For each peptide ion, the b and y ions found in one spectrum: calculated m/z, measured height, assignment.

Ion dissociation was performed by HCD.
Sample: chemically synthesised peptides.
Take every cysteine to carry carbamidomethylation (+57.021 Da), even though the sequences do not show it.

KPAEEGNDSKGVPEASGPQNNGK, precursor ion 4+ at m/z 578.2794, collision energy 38
147.11  108 y1 / 204.13  224 y2 / 226.15  206 b2 /
318.18  265 y3 / 329.17  999 y6 2+ / 357.68  183 y7 2+ /
401.20  109 y8 2+ / 432.22  400 y4 / 528.75  168 b10 2+ /
555.28  172 b5 / 557.26  151 b11 2+ / 560.28  380 y5 /
606.80  475 b12 2+ / 612.30  158 b6 / 657.33  762 y6 /
714.35  543 y7 / 719.84  532 b14 2+ / 726.34  155 b7 /
755.36  167 b15 2+ / 801.38  455 y8 / 841.37  226 b8 /
872.42  139 y9 / 928.40  133 b9

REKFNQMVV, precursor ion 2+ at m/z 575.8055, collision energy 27
118.09  90 y1 / 217.15  137 y2 / 286.15  83 b2 /
414.25  67 b3 / 467.73  437 b7 2+ / 517.27  999 b8 2+ /
803.42  150 b6 / 934.46  318 b7

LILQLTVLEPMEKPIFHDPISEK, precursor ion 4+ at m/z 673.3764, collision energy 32
147.11  58 y1 / 227.18  569 b2 / 276.16  44 y2 /
340.26  86 b3 / 363.19  151 y3 / 413.21  38 y7 2+ /
468.32  74 b4 / 476.27  16 y4 / 486.74  13 y8 2+ /
556.62  325 y14 3+ / 573.32  613 y5 / 581.40  47 b5 /
591.81  91 y10 2+ / 655.86  74 y11 2+ / 670.35  30 y17 3+ /
682.45  31 b6 / 688.35  121 y6 / 720.38  70 y12 2+ /
741.73  15 y19 3+ / 781.52  31 b7 / 785.90  70 y13 2+ /
825.41  120 y7 / 834.43  999 y14 2+ / 898.95  171 y15 2+ /
955.49  296 y16 2+ / 972.48  119 y8 / 1005.02  124 y17 2+ /
1055.55  184 y18 2+ / 1085.56  23 y9 / 1112.09  170 y19 2+ /
1182.62  413 y10 / 1310.71  54 y11 / 1439.75  23 y12 /
1667.85  64 y14

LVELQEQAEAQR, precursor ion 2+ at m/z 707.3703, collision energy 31
175.12  146 y1 / 213.16  839 b2 / 303.18  113 y2 /
342.20  725 b3 / 351.68  3 y6 2+ / 374.21  330 y3 /
455.29  109 b4 / 480.23  45 y8 2+ / 503.26  302 y4 /
536.77  46 y9 2+ / 574.29  469 y5 / 583.34  43 b5 /
601.29  22 y10 2+ / 650.83  8 y11 2+ / 702.35  530 y6 /
712.39  33 b6 / 831.40  999 y7 / 840.45  13 b7 /
911.48  13 b8 / 959.45  991 y8 / 1040.53  4 b9 /
1072.54  597 y9 / 1201.58  736 y10 / 1300.65  35 y11

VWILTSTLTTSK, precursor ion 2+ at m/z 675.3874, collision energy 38
147.11  48 y1 / 234.14  101 y2 / 286.15  999 b2 /
335.19  156 y3 / 399.24  110 b3 / 436.24  266 y4 /
476.27  4 y9 2+ / 512.32  12 b4 / 549.32  117 y5 /
613.37  4 b5 / 650.37  105 y6 / 737.40  146 y7 /
838.45  249 y8 / 951.54  273 y9 / 1064.62  180 y10

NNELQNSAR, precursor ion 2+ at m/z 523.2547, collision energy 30
175.12  364 y1 / 229.09  395 b2 / 246.16  68 y2 /
358.14  417 b3 / 447.23  490 y4 / 575.29  931 y5 /
688.37  999 y6 / 817.42  624 y7

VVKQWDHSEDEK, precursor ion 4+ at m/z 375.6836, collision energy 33
147.11  587 y1 / 199.14  71 b2 / 276.16  999 y2 /
304.13  8 y5 2+ / 372.66  137 y6 2+ / 391.18  241 y3 /
430.18  154 y7 2+ / 434.53  107 y10 3+ / 455.30  18 b4 /
467.55  52 y11 3+ / 520.22  141 y4 / 523.21  169 y8 2+ /
587.24  113 y9 2+ / 607.26  557 y5 / 651.29  202 y10 2+ /
744.32  241 y6 / 859.34  194 y7 / 1045.42  159 y8 /
1173.48  31 y9

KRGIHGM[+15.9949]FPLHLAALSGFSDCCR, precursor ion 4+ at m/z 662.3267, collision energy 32
175.12  375 y1 / 217.13  34 b6 3+ / 296.69  85 b5 2+ /
325.20  32 b6 2+ / 335.15  56 y2 / 349.12  45 y5 2+ /
398.72  56 b7 2+ / 422.66  52 y6 2+ / 430.90  999 b11 3+ /
468.60  534 b12 3+ / 472.25  121 b8 2+ / 492.27  970 b13 3+ /
495.18  344 y3 / 515.95  691 b14 3+ / 520.78  84 b9 2+ /
577.32  816 b10 2+ / 582.66  58 b16 3+ / 592.37  60 b5 /
601.67  38 b17 3+ / 610.21  273 y4 / 645.85  665 b11 2+ /
697.24  712 y5 / 702.39  145 b12 2+ / 737.91  206 b13 2+ /
773.43  275 b14 2+ / 796.42  45 b7 / 829.97  84 b15 2+ /
844.31  145 y6 / 852.40  87 y15 2+ / 873.49  45 b16 2+ /
901.33  317 y7 / 902.00  105 b17 2+ / 988.36  404 y8 /
999.46  108 y17 2+ / 1101.45  106 y9 / 1153.63  39 b10 /
1172.48  101 y10 / 1243.52  52 y11

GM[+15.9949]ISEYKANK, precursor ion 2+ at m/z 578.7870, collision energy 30
147.11  375 y1 / 205.06  939 b2 / 261.16  150 y2 /
318.15  144 b3 / 332.19  155 y3 / 405.18  69 b4 /
420.22  88 y7 2+ / 460.29  123 y4 / 476.76  215 y8 2+ /
550.28  38 y9 2+ / 623.35  223 y5 / 752.39  223 y6 /
839.43  999 y7 / 896.42  109 b8 / 952.51  598 y8 /
1010.46  35 b9

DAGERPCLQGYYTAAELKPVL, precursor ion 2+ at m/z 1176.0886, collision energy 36
132.10  17 y1 / 187.07  86 b2 / 231.17  198 y2 /
244.09  57 b3 / 328.22  999 y3 / 373.14  23 b4 /
456.32  516 y4 / 529.24  456 b5 / 542.75  364 b10 2+ /
569.40  56 y5 / 624.28  559 b11 2+ / 705.81  232 b12 2+ /
756.33  492 b13 2+ / 786.32  99 b7 / 791.85  191 b14 2+ /
827.37  135 b15 2+ / 891.89  36 b16 2+ / 899.40  225 b8 /
1027.46  546 b9 / 1061.01  232 b19 2+ / 1084.48  411 b10 /
1110.54  39 b20 2+ / 1247.55  473 b11 / 1410.61  115 b12 /
1511.66  37 b13 / 1582.70  25 b14

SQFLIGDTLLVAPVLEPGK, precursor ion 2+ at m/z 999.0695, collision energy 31
147.11  46 y1 / 216.10  586 b2 / 301.19  811 y3 /
363.17  999 b3 / 430.23  85 y4 / 476.25  605 b4 /
543.31  87 y5 / 589.33  217 b5 / 739.43  635 y7 /
810.47  615 y8 / 909.54  341 y9 / 975.51  95 b9 /
1022.62  372 y10 / 1088.60  66 b10 / 1135.71  127 y11 /
1236.76  105 y12 / 1351.78  79 y13 / 1408.80  781 y14 /
1521.89  209 y15